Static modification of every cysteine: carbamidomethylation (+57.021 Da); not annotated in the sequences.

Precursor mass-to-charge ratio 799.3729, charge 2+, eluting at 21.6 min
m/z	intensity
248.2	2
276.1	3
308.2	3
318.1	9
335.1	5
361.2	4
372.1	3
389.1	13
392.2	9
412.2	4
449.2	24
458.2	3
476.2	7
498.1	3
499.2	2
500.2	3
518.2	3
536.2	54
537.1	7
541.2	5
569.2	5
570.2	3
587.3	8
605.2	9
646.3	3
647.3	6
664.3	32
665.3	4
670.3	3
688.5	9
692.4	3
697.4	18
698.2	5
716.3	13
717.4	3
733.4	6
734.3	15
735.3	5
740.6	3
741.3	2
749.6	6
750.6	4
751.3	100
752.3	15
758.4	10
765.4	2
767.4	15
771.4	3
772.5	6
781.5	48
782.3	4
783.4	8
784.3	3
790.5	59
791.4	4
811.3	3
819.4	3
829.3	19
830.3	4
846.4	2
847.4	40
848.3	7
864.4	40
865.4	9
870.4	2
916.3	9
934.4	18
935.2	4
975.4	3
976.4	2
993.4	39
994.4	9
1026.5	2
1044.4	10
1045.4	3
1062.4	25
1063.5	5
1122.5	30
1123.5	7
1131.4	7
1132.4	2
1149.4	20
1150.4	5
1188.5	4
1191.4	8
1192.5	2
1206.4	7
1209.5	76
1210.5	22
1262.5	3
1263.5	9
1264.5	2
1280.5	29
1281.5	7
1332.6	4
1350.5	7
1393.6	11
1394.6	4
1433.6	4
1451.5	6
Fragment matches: [(248.2, "y2 +TK"), (335.1, "y3 +S"), (392.2, "y4 +G"), (449.2, "y5 +G"), (536.2, "y6 +S"), (664.3, "y7 +Q"), (751.3, "y8 +S"), (864.4, "y9 +L"), (993.4, "y10 +E"), (1122.5, "y11 +E"), (1209.5, "y12 +S"), (1280.5, "y13 +A"), (1393.6, "y14 +L"), (697.4, "y14^2"), (318.1, "b3 +GM(ox)L"), (389.1, "b4 +A"), (476.2, "b5 +S"), (605.2, "b6 +E"), (734.3, "b7 +E"), (847.4, "b8 +L"), (934.4, "b9 +S"), (1062.4, "b10 +Q"), (1149.4, "b11 +S"), (1206.4, "b12 +G"), (1263.5, "b13 +G"), (1350.5, "b14 +S"), (1451.5, "b15 +T"), (518.2, "y6-H2O"), (646.3, "y7-H2O"), (647.3, "y7-NH3"), (733.4, "y8-H2O"), (846.4, "y9-H2O"), (975.4, "y10-H2O"), (1191.4, "y12-H2O"), (1262.5, "y13-H2O"), (688.5, "y14-H2O^2"), (458.2, "b5-H2O"), (587.3, "b6-H2O"), (716.3, "b7-H2O"), (829.3, "b8-H2O"), (916.3, "b9-H2O"), (1044.4, "b10-H2O"), (1131.4, "b11-H2O"), (1188.5, "b12-H2O"), (1332.6, "b14-H2O"), (1433.6, "b15-H2O"), (361.2, "a4"), (790.5, "precursor-H2O^2"), (537.1, "y6 isotope"), (665.3, "y7 isotope"), (717.4, "b7-H2O isotope"), (735.3, "b7 isotope"), (752.3, "y8 isotope"), (830.3, "b8-H2O isotope"), (848.3, "b8 isotope"), (865.4, "y9 isotope"), (935.2, "b9 isotope"), (994.4, "y10 isotope"), (1063.5, "b10 isotope"), (1123.5, "y11 isotope"), (1150.4, "b11 isotope"), (1210.5, "y12 isotope"), (1264.5, "b13 isotope"), (1281.5, "y13 isotope"), (1394.6, "y14 isotope")]
Peptide: GM(ox)LASEELSQSGGSTK
Estimated confidence: 99%
Runners-up: nothing close
Chemical formula: C63H108N18O28S | Monoisotopic mass: 1596.7301 Da | Intensity explained: 84% | Bonds covered: 14 of 15

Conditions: Experimental condition: run type: standard; material: synthetic tryptic peptide pool. MS/MS on Orbitrap Fusion ETD, fragmentation by CID. Fragment masses are of low resolution, good to about 0.5 m/z. The sample consists of synthetic peptides.